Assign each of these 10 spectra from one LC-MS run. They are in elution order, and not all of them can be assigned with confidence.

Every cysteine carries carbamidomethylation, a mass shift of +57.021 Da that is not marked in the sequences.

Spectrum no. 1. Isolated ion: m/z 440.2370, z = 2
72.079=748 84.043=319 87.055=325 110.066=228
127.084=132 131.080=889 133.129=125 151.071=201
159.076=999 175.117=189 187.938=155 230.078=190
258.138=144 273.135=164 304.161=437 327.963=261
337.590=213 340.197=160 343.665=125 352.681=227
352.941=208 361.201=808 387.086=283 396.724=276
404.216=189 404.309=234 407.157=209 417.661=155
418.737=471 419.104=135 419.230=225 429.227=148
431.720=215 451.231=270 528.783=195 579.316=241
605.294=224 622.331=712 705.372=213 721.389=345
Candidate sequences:
1. SAVK[Carbamyl]FER | fairly high
Peaks accounted for:
ion	m/z
imm V	72.079
imm E-H2O	84.043
a2	131.080
b2	159.076
y1	175.117
y2	304.161
y5++	361.201
y6++	396.724
precursor-NH3++	431.720
y3	451.231
y4-NH3	605.294
y4	622.331
y5	721.389

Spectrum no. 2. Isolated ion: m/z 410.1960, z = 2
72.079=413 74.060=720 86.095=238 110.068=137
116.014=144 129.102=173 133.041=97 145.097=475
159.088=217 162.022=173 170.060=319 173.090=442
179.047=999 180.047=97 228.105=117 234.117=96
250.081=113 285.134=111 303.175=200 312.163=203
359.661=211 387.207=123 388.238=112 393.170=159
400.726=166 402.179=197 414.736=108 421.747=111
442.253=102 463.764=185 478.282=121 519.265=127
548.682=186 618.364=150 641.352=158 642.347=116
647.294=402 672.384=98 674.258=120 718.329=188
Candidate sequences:
1. TALHFAC | fairly high
Peaks accounted for:
ion	m/z
a1	74.060
imm L/I	86.095
imm H	110.068
imm C(cam)	133.041
a2	145.097
b2	173.090
y1	179.047
y2	250.081
int HF	285.134
b6-H2O++	312.163
y6++	359.661
y5	647.294
y6	718.329

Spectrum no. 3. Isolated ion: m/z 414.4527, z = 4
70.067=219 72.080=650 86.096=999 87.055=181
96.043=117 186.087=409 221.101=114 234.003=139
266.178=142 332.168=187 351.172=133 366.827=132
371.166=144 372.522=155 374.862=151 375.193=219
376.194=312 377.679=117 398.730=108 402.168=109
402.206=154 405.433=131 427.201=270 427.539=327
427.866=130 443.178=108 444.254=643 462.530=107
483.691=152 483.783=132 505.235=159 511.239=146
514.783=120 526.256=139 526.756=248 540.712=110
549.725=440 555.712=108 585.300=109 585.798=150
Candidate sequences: not identified

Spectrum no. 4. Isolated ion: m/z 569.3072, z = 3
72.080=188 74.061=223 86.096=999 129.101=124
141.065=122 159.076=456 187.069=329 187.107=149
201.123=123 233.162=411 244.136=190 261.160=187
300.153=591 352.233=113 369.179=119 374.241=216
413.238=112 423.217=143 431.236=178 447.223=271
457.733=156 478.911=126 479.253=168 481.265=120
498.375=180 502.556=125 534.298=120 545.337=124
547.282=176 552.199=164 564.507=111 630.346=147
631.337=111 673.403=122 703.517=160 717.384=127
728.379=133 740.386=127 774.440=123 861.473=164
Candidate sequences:
1. GELFLADVSTQLK[Carbamyl]NK | medium
2. GELFLADVSTQLKNK[Carbamyl] | very low
These differ only in where the modification sits.
Peaks accounted for (best match):
ion	m/z
imm V	72.080
y1++	74.061
imm L/I	86.096
y1-H2O	129.101
a2	159.076
b2	187.069
int VS	187.107
y2	261.160
b3	300.153
int LFL	374.241
y7++	431.236
b4	447.223
y4	545.337
y11++	630.346
b6	631.337
y5	673.403
y6	774.440
y7	861.473

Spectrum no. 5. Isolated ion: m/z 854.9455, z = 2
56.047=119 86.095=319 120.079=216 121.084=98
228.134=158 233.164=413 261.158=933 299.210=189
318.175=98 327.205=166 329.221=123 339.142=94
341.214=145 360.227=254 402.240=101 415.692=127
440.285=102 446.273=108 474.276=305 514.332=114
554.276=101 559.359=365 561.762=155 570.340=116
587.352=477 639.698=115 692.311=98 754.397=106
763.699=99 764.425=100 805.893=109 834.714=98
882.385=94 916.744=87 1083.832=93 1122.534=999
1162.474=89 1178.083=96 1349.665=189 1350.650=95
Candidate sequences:
1. IFVGGLPSSLTED[Methyl]GFR | very low
2. IFVGGLPSSLTE[Methyl]DGFR | very low
These differ only in where the modification sits.
Peaks accounted for (best match):
ion	m/z
imm L/I	86.095
imm F	120.079
int GGL	228.134
a2	233.164
b2	261.158
b3	360.227
a6	559.359
b6	587.352
y10	1122.534
y13	1349.665

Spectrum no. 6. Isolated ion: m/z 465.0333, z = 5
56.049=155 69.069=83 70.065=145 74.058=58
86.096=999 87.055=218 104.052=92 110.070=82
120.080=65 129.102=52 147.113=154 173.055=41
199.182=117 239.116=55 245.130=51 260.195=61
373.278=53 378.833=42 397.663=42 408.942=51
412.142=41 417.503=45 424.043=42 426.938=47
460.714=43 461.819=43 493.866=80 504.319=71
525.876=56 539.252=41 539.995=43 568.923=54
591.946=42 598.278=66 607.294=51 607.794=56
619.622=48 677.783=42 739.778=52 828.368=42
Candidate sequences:
1. IITHPNFNGNTLDNDIMLIK plus a potassium ion in place of a proton (+37.956 Da), site not determined | low
Peaks accounted for:
ion	m/z
imm P	70.065
y1++	74.058
imm L/I	86.096
imm N	87.055
imm M	104.052
imm H	110.070
imm F	120.080
y1-H2O	129.102
y1	147.113
a2	199.182
int IM	245.130
y2	260.195
y3	373.278
y4	504.319
y10++	607.294
y10++ 13C	607.794

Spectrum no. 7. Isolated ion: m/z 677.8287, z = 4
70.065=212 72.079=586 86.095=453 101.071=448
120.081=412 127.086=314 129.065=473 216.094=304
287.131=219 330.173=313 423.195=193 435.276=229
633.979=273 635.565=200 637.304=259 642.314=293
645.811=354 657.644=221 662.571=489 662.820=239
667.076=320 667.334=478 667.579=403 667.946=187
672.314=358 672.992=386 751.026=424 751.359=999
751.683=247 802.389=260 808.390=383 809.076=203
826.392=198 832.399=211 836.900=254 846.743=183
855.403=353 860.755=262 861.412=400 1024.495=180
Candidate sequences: not identified

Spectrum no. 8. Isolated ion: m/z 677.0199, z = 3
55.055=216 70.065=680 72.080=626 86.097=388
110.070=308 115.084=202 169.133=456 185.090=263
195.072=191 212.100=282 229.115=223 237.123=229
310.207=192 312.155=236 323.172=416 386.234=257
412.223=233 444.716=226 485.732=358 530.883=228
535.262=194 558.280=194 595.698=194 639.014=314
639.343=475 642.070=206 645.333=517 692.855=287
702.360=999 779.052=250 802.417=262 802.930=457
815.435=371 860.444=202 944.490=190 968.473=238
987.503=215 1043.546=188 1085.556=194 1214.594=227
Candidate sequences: no reliable match

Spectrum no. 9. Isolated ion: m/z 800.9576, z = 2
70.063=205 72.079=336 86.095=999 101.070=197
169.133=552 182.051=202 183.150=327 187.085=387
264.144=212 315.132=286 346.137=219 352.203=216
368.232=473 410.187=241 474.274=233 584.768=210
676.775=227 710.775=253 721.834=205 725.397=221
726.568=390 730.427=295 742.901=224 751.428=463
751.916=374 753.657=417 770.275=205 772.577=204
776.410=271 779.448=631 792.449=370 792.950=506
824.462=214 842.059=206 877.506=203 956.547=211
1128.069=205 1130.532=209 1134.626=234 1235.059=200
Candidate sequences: no peptide assigned

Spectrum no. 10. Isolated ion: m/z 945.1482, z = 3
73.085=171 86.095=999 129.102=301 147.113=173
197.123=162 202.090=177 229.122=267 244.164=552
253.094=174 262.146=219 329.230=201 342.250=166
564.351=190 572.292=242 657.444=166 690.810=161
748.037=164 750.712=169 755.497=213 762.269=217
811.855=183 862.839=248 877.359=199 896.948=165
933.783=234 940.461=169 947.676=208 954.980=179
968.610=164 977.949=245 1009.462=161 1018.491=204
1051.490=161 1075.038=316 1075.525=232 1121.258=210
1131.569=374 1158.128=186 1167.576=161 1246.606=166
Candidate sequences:
1. LDITELLEDLDAEEDENVVVTLVPK plus a sodium ion in place of a proton (+21.982 Da), site not determined | low
Peaks accounted for:
ion	m/z
imm L/I	86.095
y1-H2O	129.102
y1	147.113
b2	229.122
y2	244.164
b5	572.292
y7	755.497
y9	968.610
y18++	1018.491
y19++	1075.038
y20++	1131.569
y22++	1246.606

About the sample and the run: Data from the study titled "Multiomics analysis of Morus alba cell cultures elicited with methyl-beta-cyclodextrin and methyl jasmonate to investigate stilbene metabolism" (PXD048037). This sample is of Morus alba origin. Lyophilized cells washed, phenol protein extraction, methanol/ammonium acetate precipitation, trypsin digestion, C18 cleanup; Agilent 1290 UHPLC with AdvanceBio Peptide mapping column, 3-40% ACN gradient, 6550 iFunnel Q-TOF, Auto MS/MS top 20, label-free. The sample: material: suspension culture cells; extract: total protein, phenol extraction, tryptic digest. Cleavage enzyme: trypsin. The instrument was 6550 iFunnel Q-TOF LC/MS, and the fragmentation method was CID.